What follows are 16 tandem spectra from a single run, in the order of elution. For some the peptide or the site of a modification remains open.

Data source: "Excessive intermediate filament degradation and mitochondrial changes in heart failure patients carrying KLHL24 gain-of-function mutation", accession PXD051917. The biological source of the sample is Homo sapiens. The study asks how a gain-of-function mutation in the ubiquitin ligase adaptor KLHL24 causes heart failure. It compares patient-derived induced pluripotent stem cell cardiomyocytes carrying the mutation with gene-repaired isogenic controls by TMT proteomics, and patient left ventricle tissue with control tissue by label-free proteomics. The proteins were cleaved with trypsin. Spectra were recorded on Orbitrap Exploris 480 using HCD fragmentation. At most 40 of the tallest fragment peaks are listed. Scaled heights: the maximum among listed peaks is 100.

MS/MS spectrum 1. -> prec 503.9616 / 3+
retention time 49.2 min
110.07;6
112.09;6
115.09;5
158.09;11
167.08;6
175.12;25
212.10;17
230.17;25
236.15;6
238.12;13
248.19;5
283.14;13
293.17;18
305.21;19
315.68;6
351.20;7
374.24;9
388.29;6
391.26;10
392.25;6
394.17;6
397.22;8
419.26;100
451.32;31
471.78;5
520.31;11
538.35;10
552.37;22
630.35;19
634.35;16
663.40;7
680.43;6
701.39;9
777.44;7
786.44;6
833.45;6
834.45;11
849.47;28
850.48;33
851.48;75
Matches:
- (tmtpro)-NPNAQQTK(tmtpro) via the M+1 peak (confidence 99%)
Elemental formula: C52[13C]14H111N15[15N]4O20
Theoretical neutral mass: 1507.8604 Da
Backbone bonds with an ion: 6 of 7
Ions assigned:
- b_1, 419.26
- y_1, 451.32
- y_2, 552.37
- intact tag, 305.21
- b_3, 630.35
- int. PNA, 283.14
- a_1, 391.26
- b_4, 701.39
- y_3-NH3, 663.40
- y_3, 680.43

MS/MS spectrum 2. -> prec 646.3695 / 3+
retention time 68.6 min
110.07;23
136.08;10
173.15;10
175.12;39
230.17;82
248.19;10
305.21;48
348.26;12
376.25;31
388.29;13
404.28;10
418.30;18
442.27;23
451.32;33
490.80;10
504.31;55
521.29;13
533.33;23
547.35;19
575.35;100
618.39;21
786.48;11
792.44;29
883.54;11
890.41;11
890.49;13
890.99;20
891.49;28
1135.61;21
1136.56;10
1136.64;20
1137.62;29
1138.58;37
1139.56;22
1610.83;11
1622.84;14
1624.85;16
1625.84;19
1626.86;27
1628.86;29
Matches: no peptide assigned

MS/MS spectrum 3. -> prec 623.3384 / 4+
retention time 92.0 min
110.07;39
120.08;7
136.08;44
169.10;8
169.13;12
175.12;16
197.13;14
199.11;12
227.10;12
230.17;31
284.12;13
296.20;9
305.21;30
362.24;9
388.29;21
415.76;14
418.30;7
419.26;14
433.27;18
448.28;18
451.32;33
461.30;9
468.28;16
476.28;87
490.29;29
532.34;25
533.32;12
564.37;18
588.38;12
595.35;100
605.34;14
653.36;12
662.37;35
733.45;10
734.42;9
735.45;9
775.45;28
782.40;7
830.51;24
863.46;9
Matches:
- (tmtpro)-QVMAEPSNEPSPALFHK(tmtpro) (confidence 90%)
Elemental formula: C99[13C]14H178N24[15N]4O32S
Theoretical neutral mass: 2489.3234 Da
Backbone bonds with an ion: 7 of 16
Ions assigned:
- imm(H), 110.07
- y_1, 451.32
- intact tag, 305.21
- b_2, 532.34
- b_1, 433.27
- y_2, 588.38
- b_4, 734.42
- y_3, 735.45
- b_5, 863.46
- imm(F), 120.08

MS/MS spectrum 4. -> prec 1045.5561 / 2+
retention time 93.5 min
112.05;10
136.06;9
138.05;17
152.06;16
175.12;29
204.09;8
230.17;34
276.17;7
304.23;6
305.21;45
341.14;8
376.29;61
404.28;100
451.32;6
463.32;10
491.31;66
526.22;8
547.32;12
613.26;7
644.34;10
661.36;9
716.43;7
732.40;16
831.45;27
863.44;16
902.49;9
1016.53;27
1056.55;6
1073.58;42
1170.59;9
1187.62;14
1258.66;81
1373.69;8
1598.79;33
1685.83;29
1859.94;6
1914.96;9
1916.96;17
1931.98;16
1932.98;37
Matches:
- (tmtpro)-VSPQDANPLMANGTLTR via the M+1 peak (confidence 99%)
Elemental formula: C82[13C]7H150N24[15N]2O29S
Theoretical neutral mass: 2088.0958 Da
Backbone bonds with an ion: 12 of 16
Ions assigned:
- b_1, 404.28
- y_12, 1258.66
- b_2, 491.31
- a_1, 376.29
- intact tag, 305.21
- y_10, 1073.58
- y_15, 1598.79
- y_1, 175.12
- y_16, 1685.83
- b_7, 1016.53
- b_5, 831.45
- y_8, 863.44
- y_7, 732.40
- y_11, 1187.62
- y_5, 547.32
- y_6-NH3, 644.34
- a_2, 463.32
- b_6, 902.49
- y_6, 661.36
- y_11-NH3, 1170.59
- y_13, 1373.69
- int. PQDAN, 526.22
- int. PQD, 341.14
- y_2, 276.17
- b_4, 716.43
- y_10-NH3, 1056.55

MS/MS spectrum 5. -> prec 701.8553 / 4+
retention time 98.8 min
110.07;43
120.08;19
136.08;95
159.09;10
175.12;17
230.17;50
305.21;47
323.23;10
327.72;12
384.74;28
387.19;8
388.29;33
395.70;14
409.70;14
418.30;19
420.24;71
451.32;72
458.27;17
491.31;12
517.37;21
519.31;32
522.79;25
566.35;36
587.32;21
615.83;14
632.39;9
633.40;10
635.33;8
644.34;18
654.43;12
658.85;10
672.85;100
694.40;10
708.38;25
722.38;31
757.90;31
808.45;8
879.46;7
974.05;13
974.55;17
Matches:
- (tmtpro)-LVHNFEEGGGVAMGMYNQDK(tmtpro) (confidence 99%)
Elemental formula: C110[13C]14H192N28[15N]4O37S2
Theoretical neutral mass: 2803.3919 Da
Backbone bonds with an ion: 16 of 19
Ions assigned:
- b_10 2+, 672.85
- imm(Y), 136.08
- y_1, 451.32
- intact tag, 305.21
- imm(H), 110.07
- y_2, 566.35
- b_12 2+, 757.90
- b_11 2+, 722.38
- b_4 2+, 384.74
- b_6 2+, 522.79
- b_7 2+, 587.32
- b_2, 517.37
- b_1, 418.30
- imm(F), 120.08
- b_9 2+, 644.34
- b_5 2+, 458.27
- b_8 2+, 615.83
- b_3, 654.43
- b_3 2+, 327.72
- y_3, 694.40
- y_4, 808.45
- b_9-H2O 2+, 635.33

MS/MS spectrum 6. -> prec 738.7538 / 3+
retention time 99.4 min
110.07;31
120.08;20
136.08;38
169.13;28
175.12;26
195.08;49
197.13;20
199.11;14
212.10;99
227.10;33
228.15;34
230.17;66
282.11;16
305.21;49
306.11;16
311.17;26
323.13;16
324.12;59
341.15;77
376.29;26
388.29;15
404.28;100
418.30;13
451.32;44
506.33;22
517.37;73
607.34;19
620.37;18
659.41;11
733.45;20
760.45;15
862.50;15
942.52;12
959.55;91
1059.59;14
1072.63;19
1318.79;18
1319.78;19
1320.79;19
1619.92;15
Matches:
- NPEVPVNFAEFSK(tmtpro)K(tmtpro) (confidence 70%)
Ions assigned:
- b_2, 212.10
- b_3, 341.15
- b_3-NH3, 324.12
- intact tag, 305.21
- b_2-NH3, 195.08
- y_1, 451.32
- int. PVN, 311.17
- imm(F), 120.08
- b_3-H2O, 323.13
- y_6 2+, 659.41

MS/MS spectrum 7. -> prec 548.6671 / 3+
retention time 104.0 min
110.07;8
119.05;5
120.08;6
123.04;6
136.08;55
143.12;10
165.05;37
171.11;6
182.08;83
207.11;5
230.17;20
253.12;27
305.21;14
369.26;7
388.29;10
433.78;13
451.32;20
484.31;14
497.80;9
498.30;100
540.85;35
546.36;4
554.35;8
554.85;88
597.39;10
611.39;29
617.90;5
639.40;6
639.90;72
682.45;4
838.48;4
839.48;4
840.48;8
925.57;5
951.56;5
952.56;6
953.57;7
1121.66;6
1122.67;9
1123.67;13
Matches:
- (tmtpro)-K(tmtpro)EELIGIAY (confidence 99%)
Elemental formula: C64[13C]14H128N12[15N]4O21
Theoretical neutral mass: 1642.9791 Da
Backbone bonds with an ion: 8 of 8
Ions assigned:
- b_3 2+, 498.30
- b_4 2+, 554.85
- y_1, 182.08
- b_6 2+, 639.90
- imm(Y), 136.08
- b_5 2+, 611.39
- y_2, 253.12
- intact tag, 305.21
- b_2 2+, 433.78
- int. IG-CO, 143.12
- b_1 2+, 369.26
- int. IG, 171.11

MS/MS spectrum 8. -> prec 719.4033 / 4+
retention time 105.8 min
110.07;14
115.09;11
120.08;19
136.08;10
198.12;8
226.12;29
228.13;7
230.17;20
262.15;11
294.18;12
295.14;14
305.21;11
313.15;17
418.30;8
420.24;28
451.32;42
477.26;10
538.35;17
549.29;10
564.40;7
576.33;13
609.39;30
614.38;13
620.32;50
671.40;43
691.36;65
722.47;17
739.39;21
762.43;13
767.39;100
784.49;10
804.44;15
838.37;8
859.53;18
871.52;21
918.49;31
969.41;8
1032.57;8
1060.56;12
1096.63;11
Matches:
- (tmtpro)-N(deam)GVDINIC(cam)NQNGLNALHLASK(tmtpro) (confidence 80%)
Ions assigned:
- b_4, 691.36
- y_1, 451.32
- b_6, 918.49
- y_3, 609.39
- b_1, 420.24
- y_5, 859.53
- y_4, 722.47
- y_2, 538.35
- b_5, 804.44
- imm(H), 110.07
- b_3, 576.33
- intact tag, 305.21
- b_2, 477.26

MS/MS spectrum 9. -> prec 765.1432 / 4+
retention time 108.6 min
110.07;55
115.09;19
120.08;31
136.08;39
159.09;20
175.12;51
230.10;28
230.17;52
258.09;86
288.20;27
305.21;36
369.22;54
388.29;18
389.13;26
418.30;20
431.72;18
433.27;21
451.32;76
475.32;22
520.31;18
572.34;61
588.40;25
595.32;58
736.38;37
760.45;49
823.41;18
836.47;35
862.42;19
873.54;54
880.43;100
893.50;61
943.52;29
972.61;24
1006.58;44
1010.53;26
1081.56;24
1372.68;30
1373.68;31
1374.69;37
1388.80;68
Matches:
- (tmtpro)-GASTDSGIDTAPC(cam)MPATILGPVHLAGSR via the M+1 peak (confidence 90%)
Elemental formula: C123[13C]7H215N35[15N]2O43S2
Theoretical neutral mass: 3055.5391 Da
Backbone bonds with an ion: 10 of 27
Ions assigned:
- b_7, 880.43
- y_14, 1388.80
- y_9, 893.50
- imm(H), 110.07
- y_1, 175.12
- y_10, 1006.58
- b_5, 736.38
- intact tag, 305.21
- y_8, 836.47
- int. PC(cam)M, 389.13
- b_2, 433.27
- b_7-H2O, 862.42
- b_3, 520.31
- b_6, 823.41

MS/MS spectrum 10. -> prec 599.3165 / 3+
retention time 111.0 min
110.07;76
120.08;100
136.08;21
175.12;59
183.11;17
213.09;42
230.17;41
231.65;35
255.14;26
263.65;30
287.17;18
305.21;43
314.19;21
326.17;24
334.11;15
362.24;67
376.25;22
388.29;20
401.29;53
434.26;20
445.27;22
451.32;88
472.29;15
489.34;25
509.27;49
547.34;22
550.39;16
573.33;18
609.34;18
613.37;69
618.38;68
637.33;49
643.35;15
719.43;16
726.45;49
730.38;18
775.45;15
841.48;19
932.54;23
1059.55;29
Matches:
- (tmtpro)-GM(ox)QVSMDIPDILR via the M+1 peak (confidence 90%)
Elemental formula: C70[13C]7H132N18[15N]2O24S2
Theoretical neutral mass: 1793.9340 Da
Backbone bonds with an ion: 9 of 12
Ions assigned:
- y_5, 613.37
- b_1, 362.24
- y_1, 175.12
- y_3, 401.29
- b_3, 637.33
- b_2, 509.27
- y_6, 726.45
- intact tag, 305.21
- y_9, 1059.55
- int. DIP, 326.17
- b_2-CH4SO, 445.27
- y_7, 841.48
- b_3-CH4SO, 573.33
- a_3, 609.34
- int. SMD, 334.11

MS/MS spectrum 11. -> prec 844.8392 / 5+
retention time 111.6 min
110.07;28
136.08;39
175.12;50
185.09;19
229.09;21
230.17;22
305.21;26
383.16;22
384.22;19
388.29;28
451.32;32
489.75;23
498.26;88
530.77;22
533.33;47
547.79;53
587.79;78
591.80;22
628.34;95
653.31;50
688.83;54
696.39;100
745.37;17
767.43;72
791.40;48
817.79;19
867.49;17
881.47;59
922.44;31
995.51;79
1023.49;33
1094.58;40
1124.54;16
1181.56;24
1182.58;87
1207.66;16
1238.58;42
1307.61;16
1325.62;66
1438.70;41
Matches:
- (tmtpro)-HNLFEDNMALPSESVSSLTDLK(tmtpro)PPTGSNQASPAR via the M+1 peak (confidence 60%)
Ions assigned:
- y_12, 1182.58
- b_7 2+, 587.79
- b_9 2+, 688.83
- b_8 2+, 653.31
- y_1, 175.12
- imm(H), 110.07
- intact tag, 305.21
- b_6 2+, 530.77
- y_12 2+, 591.80
- b_10 2+, 745.37

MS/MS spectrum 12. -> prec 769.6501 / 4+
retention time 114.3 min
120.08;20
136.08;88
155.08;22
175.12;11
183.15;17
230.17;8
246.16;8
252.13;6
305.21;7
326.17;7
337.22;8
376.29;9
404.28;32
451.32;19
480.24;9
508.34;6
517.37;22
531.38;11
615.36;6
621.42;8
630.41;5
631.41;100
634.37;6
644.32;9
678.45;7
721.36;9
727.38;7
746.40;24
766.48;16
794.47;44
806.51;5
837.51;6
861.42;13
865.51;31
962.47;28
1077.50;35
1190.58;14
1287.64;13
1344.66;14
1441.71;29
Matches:
- (tmtpro)-LIFQNC(cam)AEFNEPDSEVANAGIK(tmtpro) via the M+1 peak (confidence 85%)
Elemental formula: C123[13C]14H214N30[15N]4O43S
Theoretical neutral mass: 3073.5676 Da
Backbone bonds with an ion: 5 of 21
Ions assigned:
- imm(F), 120.08
- y_1, 451.32
- b_2, 531.38
- y_3, 621.42
- intact tag, 305.21
- b_3, 678.45
- b_4, 806.51

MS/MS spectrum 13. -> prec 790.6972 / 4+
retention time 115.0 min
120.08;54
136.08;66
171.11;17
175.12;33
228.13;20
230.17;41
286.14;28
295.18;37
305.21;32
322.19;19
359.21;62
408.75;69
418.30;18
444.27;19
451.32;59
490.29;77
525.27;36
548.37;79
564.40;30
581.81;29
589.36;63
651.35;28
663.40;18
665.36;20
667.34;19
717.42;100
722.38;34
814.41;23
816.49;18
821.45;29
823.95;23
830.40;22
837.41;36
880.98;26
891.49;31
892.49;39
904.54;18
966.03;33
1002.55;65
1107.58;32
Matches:
- (tmtpro)-GQVQVADLLGINGTGEERLPQDLK(tmtpro) via the M+1 peak (confidence 90%)
Elemental formula: C125[13C]14H234N34[15N]4O44
Theoretical neutral mass: 3157.7592 Da
Backbone bonds with an ion: 11 of 23
Ions assigned:
- b_4, 717.42
- b_2, 490.29
- b_7, 1002.55
- b_3, 589.36
- y_1, 451.32
- y_15 2+, 966.03
- intact tag, 305.21
- y_2, 564.40
- int. VAD, 286.14
- y_13 2+, 880.98
- y_12 2+, 823.95
- y_5, 904.54
- b_5, 816.49

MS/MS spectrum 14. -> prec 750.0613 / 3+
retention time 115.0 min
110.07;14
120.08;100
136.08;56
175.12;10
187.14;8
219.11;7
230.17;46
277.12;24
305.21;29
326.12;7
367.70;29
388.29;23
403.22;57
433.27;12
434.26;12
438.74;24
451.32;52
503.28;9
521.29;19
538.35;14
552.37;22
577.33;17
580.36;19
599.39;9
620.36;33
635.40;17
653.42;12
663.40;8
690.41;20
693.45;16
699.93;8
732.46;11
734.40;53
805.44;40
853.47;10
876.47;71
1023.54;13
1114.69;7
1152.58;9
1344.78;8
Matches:
- (tmtpro)-GNTLYVYGEDMTPTLLR via the M+1 peak (confidence 60%)
Ions assigned:
- imm(Y), 136.08
- intact tag, 305.21
- b_4, 690.41
- b_3, 577.33
- y_1, 175.12
- b_5, 853.47
- y_5, 599.39

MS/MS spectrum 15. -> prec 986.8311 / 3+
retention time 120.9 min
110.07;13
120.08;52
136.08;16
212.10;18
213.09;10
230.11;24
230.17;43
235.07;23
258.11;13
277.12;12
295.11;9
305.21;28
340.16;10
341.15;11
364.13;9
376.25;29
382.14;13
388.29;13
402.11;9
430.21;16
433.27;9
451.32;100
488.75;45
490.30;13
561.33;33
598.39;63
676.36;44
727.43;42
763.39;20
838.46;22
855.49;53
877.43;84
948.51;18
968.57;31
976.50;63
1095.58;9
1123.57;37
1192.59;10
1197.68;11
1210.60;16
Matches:
- (tmtpro)-AGGAN(deam)SNVFSM(ox)FEQTQIQEFK(tmtpro) (confidence 99%)
Elemental formula: C118[13C]14H202N28[15N]4O42S
Theoretical neutral mass: 2957.4726 Da
Backbone bonds with an ion: 16 of 20
Ions assigned:
- y_1, 451.32
- b_7, 877.43
- b_8, 976.50
- y_2, 598.39
- y_4, 855.49
- imm(F), 120.08
- b_5, 676.36
- y_3, 727.43
- b_9, 1123.57
- b_4, 561.33
- y_5, 968.57
- b_1, 376.25
- intact tag, 305.21
- int. QT, 230.11
- int. SM(ox), 235.07
- y_4-NH3, 838.46
- b_6, 763.39
- int. QT-H2O, 212.10
- a_8, 948.51
- b_10, 1210.60
- int. EQ, 258.11
- b_3, 490.30
- int. FSM(ox), 382.14
- int. FE, 277.12
- y_7, 1197.68
- b_10-H2O, 1192.59
- a_9, 1095.58
- b_2, 433.27
- int. FSM(ox)-H2O, 364.13
- int. M(ox)F, 295.11

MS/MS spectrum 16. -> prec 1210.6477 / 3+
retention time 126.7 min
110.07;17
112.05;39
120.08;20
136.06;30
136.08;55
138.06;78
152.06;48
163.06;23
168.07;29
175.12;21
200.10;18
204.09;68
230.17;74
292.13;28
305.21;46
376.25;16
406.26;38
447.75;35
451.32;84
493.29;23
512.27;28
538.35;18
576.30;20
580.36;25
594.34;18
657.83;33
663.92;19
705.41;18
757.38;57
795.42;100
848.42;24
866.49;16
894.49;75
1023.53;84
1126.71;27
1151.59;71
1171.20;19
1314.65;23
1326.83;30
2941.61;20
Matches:
- (tmtpro)-TSTSNVEQYQAMVTSLEESLNK(tmtpro)EK(tmtpro) via the M+1 peak (confidence 99%)
Elemental formula: C137[13C]21H261N33[15N]6O54S
Theoretical neutral mass: 3627.9123 Da
Backbone bonds with an ion: 12 of 23
Ions assigned:
- b_5, 795.42
- y_1, 451.32
- b_7, 1023.53
- b_6, 894.49
- b_8, 1151.59
- imm(Y), 136.08
- intact tag, 305.21
- b_1, 406.26
- y_6, 1326.83
- int. QY, 292.13
- y_4, 1126.71
- y_2, 580.36
- b_2, 493.29
- b_9, 1314.65
- y_6 2+, 663.92
- b_3, 594.34
- int. QA, 200.10
- a_6, 866.49